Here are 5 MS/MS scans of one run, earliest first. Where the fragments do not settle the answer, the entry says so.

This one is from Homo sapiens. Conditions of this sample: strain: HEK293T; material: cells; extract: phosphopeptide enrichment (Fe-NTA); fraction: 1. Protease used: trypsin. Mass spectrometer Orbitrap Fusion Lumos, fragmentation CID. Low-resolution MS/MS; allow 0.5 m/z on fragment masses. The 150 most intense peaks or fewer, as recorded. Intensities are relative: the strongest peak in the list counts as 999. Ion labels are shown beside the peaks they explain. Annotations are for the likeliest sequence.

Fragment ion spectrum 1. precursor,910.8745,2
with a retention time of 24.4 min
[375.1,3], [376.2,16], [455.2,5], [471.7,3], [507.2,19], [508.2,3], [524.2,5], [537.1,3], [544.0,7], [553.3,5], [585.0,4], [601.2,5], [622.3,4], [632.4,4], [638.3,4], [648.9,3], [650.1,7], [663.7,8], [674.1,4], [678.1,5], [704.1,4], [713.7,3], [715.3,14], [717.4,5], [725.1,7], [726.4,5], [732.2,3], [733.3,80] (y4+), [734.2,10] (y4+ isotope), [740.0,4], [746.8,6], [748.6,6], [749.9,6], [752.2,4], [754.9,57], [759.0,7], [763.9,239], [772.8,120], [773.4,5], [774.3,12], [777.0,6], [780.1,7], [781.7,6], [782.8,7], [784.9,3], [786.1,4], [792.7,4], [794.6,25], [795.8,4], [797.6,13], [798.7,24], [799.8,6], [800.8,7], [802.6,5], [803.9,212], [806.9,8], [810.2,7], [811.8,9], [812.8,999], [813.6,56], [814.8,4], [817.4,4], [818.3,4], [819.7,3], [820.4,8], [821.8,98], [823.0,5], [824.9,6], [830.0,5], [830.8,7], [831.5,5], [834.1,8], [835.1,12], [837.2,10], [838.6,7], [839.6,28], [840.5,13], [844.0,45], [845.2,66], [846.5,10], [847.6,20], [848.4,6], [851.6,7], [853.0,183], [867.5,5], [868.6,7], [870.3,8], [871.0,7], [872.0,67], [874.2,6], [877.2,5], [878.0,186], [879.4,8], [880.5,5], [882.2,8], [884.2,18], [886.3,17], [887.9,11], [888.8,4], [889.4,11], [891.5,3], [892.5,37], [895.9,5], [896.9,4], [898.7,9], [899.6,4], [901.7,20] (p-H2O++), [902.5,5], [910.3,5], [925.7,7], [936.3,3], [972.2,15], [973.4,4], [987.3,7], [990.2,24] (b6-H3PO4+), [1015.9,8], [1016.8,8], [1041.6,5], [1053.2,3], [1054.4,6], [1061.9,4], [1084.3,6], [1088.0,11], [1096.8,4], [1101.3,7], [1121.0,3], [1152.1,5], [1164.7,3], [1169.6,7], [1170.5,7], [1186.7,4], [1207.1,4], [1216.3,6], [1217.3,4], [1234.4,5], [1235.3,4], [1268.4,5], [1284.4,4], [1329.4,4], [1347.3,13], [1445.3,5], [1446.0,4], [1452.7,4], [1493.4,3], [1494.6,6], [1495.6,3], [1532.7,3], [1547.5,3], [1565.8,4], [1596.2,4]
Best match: [+229.1629]-S[+79.9663]RS[+79.9663]NSS[+79.9663]PEMK[+229.1629]
Match confidence: about even, 55%
Could also be: [+229.1629]-SRS[+79.9663]NS[+79.9663]S[+79.9663]PEMK[+229.1629] - less likely, 10%; [+229.1629]-S[+79.9663]RSNS[+79.9663]S[+79.9663]PEMK[+229.1629] - less likely, 10%; [+229.1629]-S[+79.9663]RS[+79.9663]NS[+79.9663]SPEMK[+229.1629] - less likely, 10%
The fragments leave the site open.

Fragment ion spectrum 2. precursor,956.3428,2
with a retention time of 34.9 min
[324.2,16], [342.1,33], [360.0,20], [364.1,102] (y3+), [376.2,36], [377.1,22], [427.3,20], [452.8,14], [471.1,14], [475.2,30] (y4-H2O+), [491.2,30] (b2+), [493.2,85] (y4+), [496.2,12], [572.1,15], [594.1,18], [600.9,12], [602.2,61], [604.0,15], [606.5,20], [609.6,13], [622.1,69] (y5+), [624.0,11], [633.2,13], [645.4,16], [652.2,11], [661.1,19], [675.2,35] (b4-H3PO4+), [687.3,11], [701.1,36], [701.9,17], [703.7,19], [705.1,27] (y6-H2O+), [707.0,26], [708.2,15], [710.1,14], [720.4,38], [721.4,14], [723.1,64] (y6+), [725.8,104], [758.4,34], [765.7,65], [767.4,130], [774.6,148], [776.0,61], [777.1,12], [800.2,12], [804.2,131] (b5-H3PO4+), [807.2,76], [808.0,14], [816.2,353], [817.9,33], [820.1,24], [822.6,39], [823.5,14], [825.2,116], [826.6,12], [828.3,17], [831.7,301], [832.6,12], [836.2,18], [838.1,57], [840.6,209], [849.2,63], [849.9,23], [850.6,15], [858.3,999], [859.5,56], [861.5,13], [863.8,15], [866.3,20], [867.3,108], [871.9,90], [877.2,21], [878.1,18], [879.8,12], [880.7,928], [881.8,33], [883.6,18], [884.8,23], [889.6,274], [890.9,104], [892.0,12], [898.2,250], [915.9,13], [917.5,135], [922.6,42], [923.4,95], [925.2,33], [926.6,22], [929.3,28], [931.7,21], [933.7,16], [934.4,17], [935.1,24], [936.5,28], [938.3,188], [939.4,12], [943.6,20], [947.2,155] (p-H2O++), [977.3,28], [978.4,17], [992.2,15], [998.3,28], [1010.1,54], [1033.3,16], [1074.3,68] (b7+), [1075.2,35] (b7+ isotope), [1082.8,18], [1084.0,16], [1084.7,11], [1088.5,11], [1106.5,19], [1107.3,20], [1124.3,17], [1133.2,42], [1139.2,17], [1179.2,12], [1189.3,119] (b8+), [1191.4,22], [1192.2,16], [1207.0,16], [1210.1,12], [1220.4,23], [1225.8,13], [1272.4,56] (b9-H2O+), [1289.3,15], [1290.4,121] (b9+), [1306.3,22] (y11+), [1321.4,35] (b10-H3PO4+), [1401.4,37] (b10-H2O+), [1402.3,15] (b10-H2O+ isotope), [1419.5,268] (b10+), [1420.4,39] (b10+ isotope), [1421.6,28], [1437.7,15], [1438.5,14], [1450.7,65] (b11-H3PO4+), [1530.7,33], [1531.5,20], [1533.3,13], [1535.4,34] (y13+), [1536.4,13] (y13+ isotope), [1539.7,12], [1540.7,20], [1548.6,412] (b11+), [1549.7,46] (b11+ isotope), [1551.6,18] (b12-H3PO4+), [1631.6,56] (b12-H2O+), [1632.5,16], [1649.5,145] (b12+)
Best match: [+229.1629]-FNDS[+79.9663]EGDDTEETED
Match confidence: almost certain, 99%
Could also be: -
Backbone bonds with an ion: 9 of 13
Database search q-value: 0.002
Peptide ends: one end was not made by the enzyme

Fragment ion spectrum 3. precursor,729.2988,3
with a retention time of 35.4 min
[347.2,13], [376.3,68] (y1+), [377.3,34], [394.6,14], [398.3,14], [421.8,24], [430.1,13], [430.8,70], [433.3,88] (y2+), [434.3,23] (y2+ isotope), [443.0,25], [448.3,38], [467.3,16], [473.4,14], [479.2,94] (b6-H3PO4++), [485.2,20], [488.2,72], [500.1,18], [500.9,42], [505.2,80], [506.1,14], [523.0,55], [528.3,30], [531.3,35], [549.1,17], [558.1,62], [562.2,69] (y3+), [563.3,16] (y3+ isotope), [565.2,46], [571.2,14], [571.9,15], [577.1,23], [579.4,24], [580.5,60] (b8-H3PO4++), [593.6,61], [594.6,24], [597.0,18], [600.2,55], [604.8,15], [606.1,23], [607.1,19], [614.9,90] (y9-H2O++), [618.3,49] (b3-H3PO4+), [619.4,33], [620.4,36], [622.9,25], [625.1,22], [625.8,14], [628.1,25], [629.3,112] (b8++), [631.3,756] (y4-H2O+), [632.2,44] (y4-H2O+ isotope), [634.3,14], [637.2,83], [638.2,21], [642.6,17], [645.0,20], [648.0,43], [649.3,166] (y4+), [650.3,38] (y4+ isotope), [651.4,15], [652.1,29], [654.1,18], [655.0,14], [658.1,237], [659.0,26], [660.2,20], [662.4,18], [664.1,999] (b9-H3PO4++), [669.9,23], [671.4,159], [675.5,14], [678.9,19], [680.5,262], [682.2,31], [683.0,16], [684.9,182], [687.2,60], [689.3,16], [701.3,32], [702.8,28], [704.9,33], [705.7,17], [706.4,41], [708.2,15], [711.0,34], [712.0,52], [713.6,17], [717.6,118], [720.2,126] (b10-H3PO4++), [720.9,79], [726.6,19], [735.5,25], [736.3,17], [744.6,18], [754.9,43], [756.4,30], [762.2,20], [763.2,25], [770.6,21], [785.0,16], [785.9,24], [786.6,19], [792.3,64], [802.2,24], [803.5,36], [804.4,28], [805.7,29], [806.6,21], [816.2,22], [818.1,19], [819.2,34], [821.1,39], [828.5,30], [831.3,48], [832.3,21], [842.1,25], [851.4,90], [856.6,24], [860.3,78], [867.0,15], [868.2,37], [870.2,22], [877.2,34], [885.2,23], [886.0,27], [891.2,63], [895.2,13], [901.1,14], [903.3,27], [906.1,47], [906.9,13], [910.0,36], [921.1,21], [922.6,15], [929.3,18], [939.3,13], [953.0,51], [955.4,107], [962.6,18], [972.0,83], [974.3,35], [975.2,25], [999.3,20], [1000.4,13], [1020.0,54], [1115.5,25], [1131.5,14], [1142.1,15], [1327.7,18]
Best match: [+229.1629]-RYS[+79.9663]GS[+79.9663]DSDS[+79.9663]ISEGK[+229.1629]
Match confidence: more likely than not, 75%
Could also be: [+229.1629]-RYS[+79.9663]GSDS[+79.9663]DS[+79.9663]ISEGK[+229.1629] - less likely, 5%; [+229.1629]-RYSGS[+79.9663]DS[+79.9663]DS[+79.9663]ISEGK[+229.1629] - less likely, 5%
The fragments leave the site open.

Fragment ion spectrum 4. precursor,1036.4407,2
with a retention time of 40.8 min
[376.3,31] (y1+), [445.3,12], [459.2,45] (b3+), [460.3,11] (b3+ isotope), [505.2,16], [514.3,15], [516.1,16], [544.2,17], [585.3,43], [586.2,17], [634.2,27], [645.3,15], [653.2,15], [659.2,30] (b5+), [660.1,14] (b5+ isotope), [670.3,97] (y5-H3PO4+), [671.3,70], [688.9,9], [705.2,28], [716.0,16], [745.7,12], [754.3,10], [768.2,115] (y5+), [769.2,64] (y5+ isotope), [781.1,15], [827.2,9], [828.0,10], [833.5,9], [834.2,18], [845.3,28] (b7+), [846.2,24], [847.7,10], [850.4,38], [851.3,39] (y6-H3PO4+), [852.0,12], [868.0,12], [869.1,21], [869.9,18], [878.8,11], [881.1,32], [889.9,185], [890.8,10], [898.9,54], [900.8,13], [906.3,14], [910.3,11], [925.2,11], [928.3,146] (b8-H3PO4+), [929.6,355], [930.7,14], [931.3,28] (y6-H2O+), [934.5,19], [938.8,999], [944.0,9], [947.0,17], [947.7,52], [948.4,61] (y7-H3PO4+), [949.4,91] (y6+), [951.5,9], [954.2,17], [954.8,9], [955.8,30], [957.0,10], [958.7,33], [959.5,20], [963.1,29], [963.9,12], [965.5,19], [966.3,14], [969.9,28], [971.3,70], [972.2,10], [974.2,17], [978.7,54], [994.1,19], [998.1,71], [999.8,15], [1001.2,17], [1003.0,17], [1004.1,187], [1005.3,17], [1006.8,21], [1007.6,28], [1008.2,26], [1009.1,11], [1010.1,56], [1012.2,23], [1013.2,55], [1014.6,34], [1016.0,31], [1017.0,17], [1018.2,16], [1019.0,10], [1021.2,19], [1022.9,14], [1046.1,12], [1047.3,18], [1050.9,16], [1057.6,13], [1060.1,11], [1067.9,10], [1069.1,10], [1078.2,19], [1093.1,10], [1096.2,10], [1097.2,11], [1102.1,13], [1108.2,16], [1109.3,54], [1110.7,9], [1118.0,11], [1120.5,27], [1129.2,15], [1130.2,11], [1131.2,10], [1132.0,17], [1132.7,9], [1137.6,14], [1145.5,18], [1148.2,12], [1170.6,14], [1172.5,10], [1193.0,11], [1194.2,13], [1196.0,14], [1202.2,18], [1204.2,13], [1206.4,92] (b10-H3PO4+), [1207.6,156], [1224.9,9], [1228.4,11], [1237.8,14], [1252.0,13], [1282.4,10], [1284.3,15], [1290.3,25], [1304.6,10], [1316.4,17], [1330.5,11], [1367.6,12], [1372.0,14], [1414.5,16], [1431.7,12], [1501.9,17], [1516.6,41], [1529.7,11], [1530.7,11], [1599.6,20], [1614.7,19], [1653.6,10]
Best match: [+229.1629]-GGDSIGET[+79.9663]PT[+79.9663]PGAS[+79.9663]K[+229.1629]
Match confidence: almost certain, 98%
Could also be: -
Backbone bonds with an ion: 6 of 14
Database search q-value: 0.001

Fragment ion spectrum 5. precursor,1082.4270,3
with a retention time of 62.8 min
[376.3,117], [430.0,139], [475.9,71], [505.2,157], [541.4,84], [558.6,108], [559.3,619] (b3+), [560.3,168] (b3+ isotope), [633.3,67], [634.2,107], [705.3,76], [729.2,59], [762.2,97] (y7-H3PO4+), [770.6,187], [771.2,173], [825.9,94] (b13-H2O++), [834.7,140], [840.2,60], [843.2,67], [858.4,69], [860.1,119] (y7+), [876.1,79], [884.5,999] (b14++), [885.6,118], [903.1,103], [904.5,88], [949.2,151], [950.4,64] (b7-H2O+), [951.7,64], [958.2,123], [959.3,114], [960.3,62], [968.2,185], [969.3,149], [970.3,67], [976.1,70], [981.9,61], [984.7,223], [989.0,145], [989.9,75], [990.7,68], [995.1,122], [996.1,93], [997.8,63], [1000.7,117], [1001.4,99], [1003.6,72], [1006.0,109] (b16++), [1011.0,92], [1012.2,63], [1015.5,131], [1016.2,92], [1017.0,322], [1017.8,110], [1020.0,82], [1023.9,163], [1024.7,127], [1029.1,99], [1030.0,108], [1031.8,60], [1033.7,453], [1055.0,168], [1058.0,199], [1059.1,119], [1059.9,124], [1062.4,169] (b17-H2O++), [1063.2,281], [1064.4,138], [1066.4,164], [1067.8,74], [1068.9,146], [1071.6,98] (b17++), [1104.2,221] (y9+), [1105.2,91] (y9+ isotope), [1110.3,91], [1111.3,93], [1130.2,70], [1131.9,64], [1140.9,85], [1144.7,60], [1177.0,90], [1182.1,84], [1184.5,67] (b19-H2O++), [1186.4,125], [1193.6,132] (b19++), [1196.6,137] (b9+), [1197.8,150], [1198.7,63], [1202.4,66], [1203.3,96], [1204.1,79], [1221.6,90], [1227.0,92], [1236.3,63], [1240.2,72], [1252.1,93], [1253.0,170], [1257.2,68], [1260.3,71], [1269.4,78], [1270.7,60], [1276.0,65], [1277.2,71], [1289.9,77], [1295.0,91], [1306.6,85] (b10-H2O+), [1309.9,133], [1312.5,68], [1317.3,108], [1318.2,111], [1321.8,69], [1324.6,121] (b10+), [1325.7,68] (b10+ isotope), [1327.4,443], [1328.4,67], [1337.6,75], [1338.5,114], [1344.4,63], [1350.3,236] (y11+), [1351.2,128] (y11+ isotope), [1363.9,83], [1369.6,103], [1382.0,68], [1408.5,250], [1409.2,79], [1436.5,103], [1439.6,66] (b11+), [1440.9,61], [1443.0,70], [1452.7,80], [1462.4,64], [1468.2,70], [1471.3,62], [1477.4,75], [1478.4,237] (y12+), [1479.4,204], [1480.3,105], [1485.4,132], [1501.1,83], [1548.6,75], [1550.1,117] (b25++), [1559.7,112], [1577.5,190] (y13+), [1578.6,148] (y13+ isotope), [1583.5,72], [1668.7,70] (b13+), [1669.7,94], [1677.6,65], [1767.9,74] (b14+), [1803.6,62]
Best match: [+229.1629]-AEEPPSQLDQDTQVQDMDEGS[+79.9663]DDEEE
Match confidence: highly likely, 90%
Could also be: -
Backbone bonds with an ion: 11 of 25
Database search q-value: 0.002
Peptide ends: one end was not made by the enzyme